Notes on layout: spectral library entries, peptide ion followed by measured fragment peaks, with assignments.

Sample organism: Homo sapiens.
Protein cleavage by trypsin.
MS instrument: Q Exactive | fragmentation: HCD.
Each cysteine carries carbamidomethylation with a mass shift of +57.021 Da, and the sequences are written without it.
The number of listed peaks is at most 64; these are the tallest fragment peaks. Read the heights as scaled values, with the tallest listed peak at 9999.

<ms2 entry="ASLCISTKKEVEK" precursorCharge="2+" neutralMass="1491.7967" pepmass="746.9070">
<mz>101.071 102.055 110.071 127.086 129.102 130.086 131.081 131.118 133.043 137.116 147.112 155.081 159.076 173.127 175.119 185.091 185.127 201.123 213.087 226.154 240.133 246.127 254.149 258.143 265.164 270.145 272.160 274.121 276.154 283.175 284.124 289.185 307.143 341.180 348.189 361.152 375.222 404.196 432.188 486.255 504.262 565.290 611.329 632.364 661.304 667.869 673.384 682.852 693.358 698.333 706.847 711.384 720.333 721.330 722.332 737.368 737.885 802.428 861.503 948.532 1061.622 1207.589 1208.584 1221.642</mz>
<intensity>1038 987 2543 6843 9999 2263 979 1004 2856 3043 3311 6738 1203 919 1938 1066 797 879 914 2191 788 1960 3491 2038 1393 833 954 2049 1694 2013 1190 1357 888 2238 828 1270 939 824 1627 827 1068 782 2405 1050 1344 1878 887 783 837 829 1039 921 1387 2243 3614 943 2020 924 1135 4890 2425 2809 4934 1765</intensity>
<ann>"" "immonium E" "" "" "y1-H2O+" "y1-NH3+" "a2+" "" "immonium C(cam)" "" "y1+" "" "b2+" "" "" "" "" "" "" "" "" "" "b3-H2O+" "y2-H2O+" "" "" "b3+" "" "y2+" "" "" "" "" "" "" "int(SLC)" "y3+" "a4+" "b4+" "y4-H2O+" "y4+" "" "y10++" "y5+" "" "y11++" "" "" "" "" "" "y12++" "" "" "" "" "" "" "y7+" "y8+" "y9+" "" "" "y10+"</ann>
</ms2>
How sure: 0.99

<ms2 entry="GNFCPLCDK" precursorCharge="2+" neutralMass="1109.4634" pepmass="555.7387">
<mz>101.071 102.055 110.071 115.087 120.081 127.050 127.086 129.102 130.086 133.043 136.075 137.116 147.112 155.045 155.117 157.133 165.102 169.133 172.071 173.092 175.119 183.112 183.149 185.091 185.127 187.107 197.128 199.107 204.134 211.144 213.086 214.155 219.115 226.118 227.102 240.133 242.185 260.196 262.141 274.118 276.064 280.162 298.140 302.113 308.105 317.218 319.139 371.173 422.169 454.228 486.200 499.288 535.254 543.291 610.329 632.305 775.305 792.333 794.449 851.470 881.484 882.485 945.480 946.482</mz>
<intensity>1111 1299 1404 900 9999 2093 1050 9091 1859 1985 1789 1442 3042 1795 2389 978 2900 1387 4980 1099 2221 781 1233 738 1557 964 914 953 2137 1268 718 841 2946 1454 1254 1205 781 1446 1025 3564 655 981 740 1512 691 1396 3227 2401 4487 836 1572 1474 1459 728 650 8593 673 1543 4946 3608 2322 2636 747 1169</intensity>
<ann>"" "" "" "" "immonium F" "" "" "y1-H2O+" "y1-NH3+" "immonium C(cam)" "" "" "y1+" "b2-NH3+" "" "" "" "" "b2+" "" "" "" "" "" "" "" "" "" "" "" "" "" "" "" "" "" "" "" "y2+" "" "" "" "" "b3-NH3+" "" "" "b3+" "int(CPL)" "y3+" "" "int(PLCD)" "" "y4+" "" "" "y5+" "y6-NH3+" "y6+" "" "" "" "" "" ""</ann>
</ms2>
How sure: 0.99